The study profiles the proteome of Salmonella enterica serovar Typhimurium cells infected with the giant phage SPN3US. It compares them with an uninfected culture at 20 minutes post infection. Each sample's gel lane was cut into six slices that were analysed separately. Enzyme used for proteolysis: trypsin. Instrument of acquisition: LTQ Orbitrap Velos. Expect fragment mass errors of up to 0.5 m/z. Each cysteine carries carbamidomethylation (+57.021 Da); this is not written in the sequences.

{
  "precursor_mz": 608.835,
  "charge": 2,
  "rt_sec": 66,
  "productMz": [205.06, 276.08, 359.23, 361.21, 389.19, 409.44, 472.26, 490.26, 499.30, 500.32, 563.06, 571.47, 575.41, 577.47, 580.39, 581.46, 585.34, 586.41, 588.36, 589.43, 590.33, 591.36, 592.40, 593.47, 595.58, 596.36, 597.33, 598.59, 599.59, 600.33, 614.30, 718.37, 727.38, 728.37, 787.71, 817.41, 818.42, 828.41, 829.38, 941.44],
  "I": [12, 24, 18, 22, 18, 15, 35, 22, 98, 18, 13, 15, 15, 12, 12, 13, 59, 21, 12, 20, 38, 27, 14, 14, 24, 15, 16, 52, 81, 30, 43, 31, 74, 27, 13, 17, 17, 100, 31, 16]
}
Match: FGALTIDPLNR [0.99]
Intensity explained: 63% | Bonds covered: 6 of 10 | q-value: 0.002 | Precursor neutral mass: 1215.655 Da
Ion assignments: y7+ at 828.41; y4+ at 499.30; p-H2O++ at 599.59; y6+ at 727.38; b6-H2O+ at 585.34; y5+ at 614.30; b5-H2O+ at 472.26; y7+ isotope at 829.38; b7+ at 718.37; y6+ isotope at 728.37; b3+ at 276.08; a4+ at 361.21; b5+ at 490.26; b6-H2O+ isotope at 586.41; b4+ at 389.19; y4+ isotope at 500.32; y8+ at 941.44; b2+ at 205.06